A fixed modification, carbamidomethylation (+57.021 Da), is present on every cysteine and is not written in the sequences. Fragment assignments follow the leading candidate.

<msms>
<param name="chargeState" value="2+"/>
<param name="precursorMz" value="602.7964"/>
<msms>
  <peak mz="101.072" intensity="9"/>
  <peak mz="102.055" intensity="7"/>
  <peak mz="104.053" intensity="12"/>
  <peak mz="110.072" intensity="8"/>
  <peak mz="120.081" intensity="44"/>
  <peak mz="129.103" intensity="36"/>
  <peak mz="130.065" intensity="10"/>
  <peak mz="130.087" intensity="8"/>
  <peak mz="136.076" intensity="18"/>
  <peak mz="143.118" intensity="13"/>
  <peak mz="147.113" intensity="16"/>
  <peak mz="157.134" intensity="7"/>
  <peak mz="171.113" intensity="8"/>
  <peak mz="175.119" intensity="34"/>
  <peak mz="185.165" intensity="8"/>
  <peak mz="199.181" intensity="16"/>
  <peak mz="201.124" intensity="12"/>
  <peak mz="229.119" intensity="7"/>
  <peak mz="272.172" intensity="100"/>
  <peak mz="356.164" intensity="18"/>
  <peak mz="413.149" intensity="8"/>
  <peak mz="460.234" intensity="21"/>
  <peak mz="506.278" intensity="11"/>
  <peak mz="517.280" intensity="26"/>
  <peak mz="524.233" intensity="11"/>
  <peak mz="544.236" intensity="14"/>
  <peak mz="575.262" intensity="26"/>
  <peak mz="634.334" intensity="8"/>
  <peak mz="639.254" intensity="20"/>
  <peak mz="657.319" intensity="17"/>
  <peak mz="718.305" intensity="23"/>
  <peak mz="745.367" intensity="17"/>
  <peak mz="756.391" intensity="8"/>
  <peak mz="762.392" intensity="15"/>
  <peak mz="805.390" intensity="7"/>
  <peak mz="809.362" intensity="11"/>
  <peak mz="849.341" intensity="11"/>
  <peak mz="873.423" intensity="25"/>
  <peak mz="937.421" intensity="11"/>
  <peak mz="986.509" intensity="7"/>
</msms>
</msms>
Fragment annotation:
| m/z | ion |
|---|---|
| 147.113 | y1 |
| 517.280 | y4 |
| 413.149 | b3 |
| 129.103 | y1-H2O |
| 130.087 | y1-NH3 |
| 101.072 | immonium Q |
| 120.081 | immonium F |
Matches:
1. [Gln->pyro-Glu]-QWDFKPCLK [very likely, 90%]
Modified residues: cyclisation to pyroglutamate on the N-terminus
Error: +3.0 ppm
Cleavages seen: 3 of 8
Organism: Trypanosoma brucei

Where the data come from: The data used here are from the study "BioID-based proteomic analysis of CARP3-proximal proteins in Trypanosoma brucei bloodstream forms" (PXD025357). Sample from Trypanosoma brucei. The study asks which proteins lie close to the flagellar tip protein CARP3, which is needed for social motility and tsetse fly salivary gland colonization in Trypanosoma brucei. Digestion protease: trypsin. The experiment used Q Exactive as its mass spectrometer. Fragment m/z values are singly charged equivalents where a charge could be assigned, and as recorded otherwise.